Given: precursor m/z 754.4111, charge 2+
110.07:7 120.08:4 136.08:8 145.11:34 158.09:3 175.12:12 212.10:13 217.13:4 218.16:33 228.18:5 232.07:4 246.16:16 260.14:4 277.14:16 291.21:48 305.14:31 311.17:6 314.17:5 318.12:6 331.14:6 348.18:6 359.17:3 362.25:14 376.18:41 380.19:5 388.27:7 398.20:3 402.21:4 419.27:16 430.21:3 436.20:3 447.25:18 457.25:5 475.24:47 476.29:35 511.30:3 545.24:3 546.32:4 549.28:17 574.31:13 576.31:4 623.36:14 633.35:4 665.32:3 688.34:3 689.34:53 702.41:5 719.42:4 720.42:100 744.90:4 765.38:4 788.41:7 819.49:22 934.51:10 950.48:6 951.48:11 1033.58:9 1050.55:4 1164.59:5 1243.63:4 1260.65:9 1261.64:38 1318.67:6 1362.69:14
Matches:
1) [iTRAQ4plex]-C[Carbamidomethyl]AVVDVPFGGAK[iTRAQ4plex], 99%
Molecular formula: C62[13C]6H110N16[15N]2O18S
Explained intensity: 65%
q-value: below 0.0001
Organism: Mus musculus
Order not fixed by the main ion series: none
Assignments:
ion	m/z
imm F	120.08
intact tag	145.11
a(1)	277.14
y(1)	291.21
b(1)	305.14
internal-VVD	314.17
a(2)	348.18
internal-PFGG	359.17
y(2)	362.25
b(2)	376.18
y(3)	419.27
internal-PFGGA	430.21
a(3)	447.25
b(3)	475.24
y(4)	476.29
a(4)	546.32
b(4)	574.31
y(5)	623.36
b(5)	689.34
y(6)	720.42
b(6)	788.41
y(7)	819.49
y(8)	934.51
y(9)	1033.58

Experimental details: Source organism: Mus musculus. The sample: material: sperm; itraq mix: Cmtm4 knockout and wild type. enzyme=trypsin. For these measurements the instrument was Q Exactive.